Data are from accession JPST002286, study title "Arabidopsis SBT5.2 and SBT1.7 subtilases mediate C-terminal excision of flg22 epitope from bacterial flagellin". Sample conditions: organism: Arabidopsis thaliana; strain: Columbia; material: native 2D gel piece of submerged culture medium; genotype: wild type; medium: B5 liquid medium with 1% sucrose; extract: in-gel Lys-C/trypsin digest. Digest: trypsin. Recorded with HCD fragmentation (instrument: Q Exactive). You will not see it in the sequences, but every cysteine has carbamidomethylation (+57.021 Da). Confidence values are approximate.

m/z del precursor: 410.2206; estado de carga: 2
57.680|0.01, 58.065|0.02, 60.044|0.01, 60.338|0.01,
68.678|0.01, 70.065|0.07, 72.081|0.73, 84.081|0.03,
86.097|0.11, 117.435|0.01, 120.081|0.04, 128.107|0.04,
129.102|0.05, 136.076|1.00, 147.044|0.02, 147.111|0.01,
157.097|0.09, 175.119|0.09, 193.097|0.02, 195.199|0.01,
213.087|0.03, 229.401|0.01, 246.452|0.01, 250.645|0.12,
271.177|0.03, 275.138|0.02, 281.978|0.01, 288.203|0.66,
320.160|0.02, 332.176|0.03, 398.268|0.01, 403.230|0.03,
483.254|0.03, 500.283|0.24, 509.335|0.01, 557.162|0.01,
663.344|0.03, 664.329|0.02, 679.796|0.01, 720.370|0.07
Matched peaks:
m/z 175.119: y1
m/z 288.203: y2
m/z 403.230: y3
m/z 500.283: y4
m/z 250.645: y4^2
m/z 663.344: y5
m/z 332.176: y5^2
m/z 720.370: y6
m/z 157.097: b2
m/z 320.160: b3
m/z 271.177: y2-NH3
m/z 483.254: y4-NH3
m/z 129.102: a2
m/z 213.087: int(PD)
m/z 70.065: immonium P
m/z 72.081: immonium V
m/z 86.097: immonium L/I
m/z 136.076: immonium Y
Rank 1: VGYPDIR
Assignment confidence: 99%
Formula: C37H58N10O11
Calculated mass: 818.4287 Da
Precursor mass error: -2.4 ppm
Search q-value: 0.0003